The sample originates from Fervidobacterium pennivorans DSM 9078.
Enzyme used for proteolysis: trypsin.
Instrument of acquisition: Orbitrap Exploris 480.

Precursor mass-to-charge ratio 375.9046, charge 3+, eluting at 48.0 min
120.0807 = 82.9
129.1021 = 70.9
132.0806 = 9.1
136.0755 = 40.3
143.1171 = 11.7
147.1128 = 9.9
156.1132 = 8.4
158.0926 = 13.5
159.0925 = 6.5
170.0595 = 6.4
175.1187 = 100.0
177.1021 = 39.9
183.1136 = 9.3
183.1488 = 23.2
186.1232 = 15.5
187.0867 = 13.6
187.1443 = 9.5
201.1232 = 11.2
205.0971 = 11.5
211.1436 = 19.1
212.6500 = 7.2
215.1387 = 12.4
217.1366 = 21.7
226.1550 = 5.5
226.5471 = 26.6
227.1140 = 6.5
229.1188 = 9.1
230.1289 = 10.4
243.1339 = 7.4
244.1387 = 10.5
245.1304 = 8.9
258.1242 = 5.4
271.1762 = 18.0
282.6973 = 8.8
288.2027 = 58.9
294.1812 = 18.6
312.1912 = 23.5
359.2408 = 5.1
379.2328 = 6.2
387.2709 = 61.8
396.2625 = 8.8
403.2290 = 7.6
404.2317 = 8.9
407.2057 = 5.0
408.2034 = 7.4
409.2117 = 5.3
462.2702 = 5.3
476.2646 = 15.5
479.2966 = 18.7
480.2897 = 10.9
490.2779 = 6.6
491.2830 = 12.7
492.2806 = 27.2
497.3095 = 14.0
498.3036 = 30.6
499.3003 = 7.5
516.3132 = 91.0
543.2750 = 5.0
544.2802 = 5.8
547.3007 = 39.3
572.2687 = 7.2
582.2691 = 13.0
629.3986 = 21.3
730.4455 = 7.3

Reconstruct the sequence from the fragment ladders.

Precursor record: m/z 375.9046 | charge 3+ | neutral mass 1124.692 Da.

The y series is read from the C-terminus and starts from water plus a proton (19.018):
y1 175.1187: +156.1009 = R
y2 288.2027: +113.0840 = L/I
y3 387.2709: +99.0682 = V
y4 516.3132: +129.0423 = E
y5 629.3986: +113.0854 = L/I
y6 730.4455: +101.0469 = T
Spacing between the final y ion and MH+: 395.25 = a gap (residues unknown)

The b series goes from the N-terminus, and its starting value is a proton (1.007):
b2 186.1232: +185.1159 = a gap (could be G + K, in either order)
b4 396.2625: +210.1393 = a gap (could be L/I + P, in either order)
b5 497.3095: +101.0470 = T

Together the steps give <gap 185.1159><gap 210.1393>TLEVLR, with each open stretch written as its mass. L stands for leucine or isoleucine, which have the same mass.

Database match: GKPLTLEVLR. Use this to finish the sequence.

185.1159 = GK (calculated 185.116)
210.1393 = PL (calculated 210.137)
The peptide's calculated mass is 1124.692 Da.

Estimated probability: 98%
Fragment ions:
158.0926,y1-17
175.1187,y1
186.1232,b2
271.1762,y2-17
288.2027,y2
294.1812,int. PLT-18
312.1912,int. PLT
379.2328,b4-17
387.2709,y3
396.2625,b4
479.2966,b5-18
497.3095,b5
498.3036,y4-18
516.3132,y4
629.3986,y5
730.4455,y6